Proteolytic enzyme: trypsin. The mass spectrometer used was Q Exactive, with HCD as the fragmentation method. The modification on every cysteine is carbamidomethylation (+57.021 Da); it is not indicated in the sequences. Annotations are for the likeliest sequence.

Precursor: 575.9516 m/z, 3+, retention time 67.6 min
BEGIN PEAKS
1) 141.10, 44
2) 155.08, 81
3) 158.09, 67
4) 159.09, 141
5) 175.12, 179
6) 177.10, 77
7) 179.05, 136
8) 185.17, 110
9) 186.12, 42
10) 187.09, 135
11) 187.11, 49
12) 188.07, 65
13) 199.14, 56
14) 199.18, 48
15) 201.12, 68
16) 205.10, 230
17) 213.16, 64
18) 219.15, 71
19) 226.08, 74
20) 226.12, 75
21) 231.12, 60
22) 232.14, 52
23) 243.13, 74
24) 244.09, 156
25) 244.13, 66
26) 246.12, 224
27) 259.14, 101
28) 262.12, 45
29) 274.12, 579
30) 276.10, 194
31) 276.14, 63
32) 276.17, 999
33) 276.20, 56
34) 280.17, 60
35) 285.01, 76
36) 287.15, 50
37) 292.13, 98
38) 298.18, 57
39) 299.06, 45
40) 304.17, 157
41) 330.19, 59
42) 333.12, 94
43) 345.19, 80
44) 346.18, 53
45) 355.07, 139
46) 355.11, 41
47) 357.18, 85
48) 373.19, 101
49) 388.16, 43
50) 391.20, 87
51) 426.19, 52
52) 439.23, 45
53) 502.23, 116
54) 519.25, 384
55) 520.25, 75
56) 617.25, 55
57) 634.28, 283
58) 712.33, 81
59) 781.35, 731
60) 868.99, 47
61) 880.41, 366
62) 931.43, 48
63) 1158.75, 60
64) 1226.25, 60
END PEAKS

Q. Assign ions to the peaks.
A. 175.12: y1 +R, 276.17: y2 +T, 519.25: y4 +QD, 634.28: y5 +D, 781.35: y6 +F, 880.41: y7 +V, 205.10: b2 +FG, 292.13: b3 +S, 391.20: b4 +V, 158.09: y1-NH3, 259.14: y2-NH3, 502.23: y4-NH3, 617.25: y5-NH3, 187.09: b2-H2O, 274.12: b3-H2O, 373.19: b4-H2O, 177.10: a2, 185.17: internal VL-CO, 187.11: internal SV, 199.14: internal VV, 213.16: internal VL, 226.08: internal EN-H2O, 226.12: internal GSV-H2O, 243.13: internal LE, 244.09: internal EN, 244.13: internal GSV, 357.18: internal LEN

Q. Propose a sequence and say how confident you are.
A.
* FGSVLENVVFDQDTR, 0.99

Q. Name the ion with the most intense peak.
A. The m/z 276.17 peak is y2, meaning the last 2 residues (TR), charge 1+.